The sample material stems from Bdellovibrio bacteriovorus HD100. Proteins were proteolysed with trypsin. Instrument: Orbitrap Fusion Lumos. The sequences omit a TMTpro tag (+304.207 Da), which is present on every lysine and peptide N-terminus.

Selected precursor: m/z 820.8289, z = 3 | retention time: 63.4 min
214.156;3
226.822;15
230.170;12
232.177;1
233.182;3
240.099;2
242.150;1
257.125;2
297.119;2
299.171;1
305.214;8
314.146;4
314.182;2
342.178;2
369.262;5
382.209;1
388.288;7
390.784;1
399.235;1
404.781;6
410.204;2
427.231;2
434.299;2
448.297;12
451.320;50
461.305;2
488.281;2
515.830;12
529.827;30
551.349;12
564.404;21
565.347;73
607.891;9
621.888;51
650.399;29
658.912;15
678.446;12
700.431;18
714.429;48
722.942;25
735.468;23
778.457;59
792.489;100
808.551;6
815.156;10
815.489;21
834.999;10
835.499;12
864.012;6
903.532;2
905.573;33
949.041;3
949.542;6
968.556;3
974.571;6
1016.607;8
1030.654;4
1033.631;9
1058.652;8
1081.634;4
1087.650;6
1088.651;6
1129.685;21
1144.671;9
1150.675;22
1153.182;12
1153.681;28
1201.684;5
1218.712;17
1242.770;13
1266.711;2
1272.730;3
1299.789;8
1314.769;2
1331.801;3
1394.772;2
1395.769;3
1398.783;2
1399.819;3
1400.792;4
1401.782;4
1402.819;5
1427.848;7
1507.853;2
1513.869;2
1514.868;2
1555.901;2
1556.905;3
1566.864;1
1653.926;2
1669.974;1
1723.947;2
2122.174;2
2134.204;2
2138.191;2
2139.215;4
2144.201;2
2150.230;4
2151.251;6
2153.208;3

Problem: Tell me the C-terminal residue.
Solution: Lysine, K.

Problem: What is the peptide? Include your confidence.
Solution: KASYAIGQQIGGNLK [near certain, 99%]

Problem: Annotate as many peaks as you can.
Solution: 451.320 = y1, 564.404 = y2, 678.446 = y3, 735.468 = y4, 792.489 = y5, 905.573 = y6, 1033.631 = y7, 1218.712 = y9, 1331.801 = y10, 369.262 = b1++, 808.551 = b2, 404.781 = b2++, 448.297 = b3++, 1058.652 = b4, 529.827 = b4++, 1129.685 = b5, 565.347 = b5++, 1242.770 = b6, 621.888 = b6++, 1299.789 = b7, 650.399 = b7++, 1427.848 = b8, 714.429 = b8++, 1555.901 = b9, 778.457 = b9++, 834.999 = b10++, 949.041 = b13++, 1016.607 = y7-NH3, 1144.671 = y8-NH3, 1201.684 = y9-NH3, 1314.769 = y10-NH3, 1030.654 = a4, 815.156 = p-NH3+++, 214.156 = internal-QI-CO, 242.150 = internal-QI, 257.125 = internal-QQ, 299.171 = internal-IGQ, 314.146 = internal-GQQ, 342.178 = internal-IGGN, 427.231 = internal-IGQQ, 305.214 = whole tag, 815.489 = p-NH3+++ M+1, 835.499 = b10++ M+1, 949.542 = b13++ M+1, 1556.905 = b9 M+1

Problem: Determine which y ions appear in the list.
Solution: y1, y2, y3, y4, y5, y6, y7, y9 and y10.